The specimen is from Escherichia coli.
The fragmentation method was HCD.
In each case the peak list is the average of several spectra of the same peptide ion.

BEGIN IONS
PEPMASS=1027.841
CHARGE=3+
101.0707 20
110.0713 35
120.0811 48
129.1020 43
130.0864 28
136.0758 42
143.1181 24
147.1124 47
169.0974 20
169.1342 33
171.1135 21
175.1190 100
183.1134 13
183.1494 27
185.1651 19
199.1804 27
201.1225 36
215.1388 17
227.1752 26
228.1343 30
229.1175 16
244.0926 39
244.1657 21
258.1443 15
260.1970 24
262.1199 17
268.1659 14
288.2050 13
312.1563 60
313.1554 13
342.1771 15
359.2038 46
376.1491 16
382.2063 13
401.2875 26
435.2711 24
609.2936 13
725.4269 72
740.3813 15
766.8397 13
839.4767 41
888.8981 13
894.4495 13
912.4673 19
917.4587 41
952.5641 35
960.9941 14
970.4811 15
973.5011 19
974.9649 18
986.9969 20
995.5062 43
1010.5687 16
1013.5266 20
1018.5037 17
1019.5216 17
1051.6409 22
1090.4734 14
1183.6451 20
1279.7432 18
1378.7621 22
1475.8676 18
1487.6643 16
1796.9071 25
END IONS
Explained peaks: 136.0758 imm(Y); 175.1190 y1; 228.1343 b2; 258.1443 y5++; 268.1659 internal PLG; 312.1563 internal PVD; 313.1554 internal PVD isotope; 342.1771 y3-NH3; 359.2038 y3; 376.1491 internal PYD; 382.2063 internal NPLG; 725.4269 y7; 839.4767 y8; 952.5641 y9; 1051.6409 y10; 1279.7432 y12; 1378.7621 y13; 1475.8676 y14
Likeliest peptide: INPIEDM[Oxidation]PYDEN[Deamidated]GTPVDIVLNPLGVPSR
Confidence: 85%
Next best: another sequence or form [15%]
Modified residues: oxidation on M7 and deamidation on N12
Elemental formula: C135H213N33O47S
Calculated monoisotopic mass: 3080.5012 Da
Intensity explained: 36%
Bond coverage: 11 of 27
Species: Escherichia coli
Residues the ladder does not order: I1-N2, P3-T14, D17-I18, P22-L23, G24-V25, P26-S27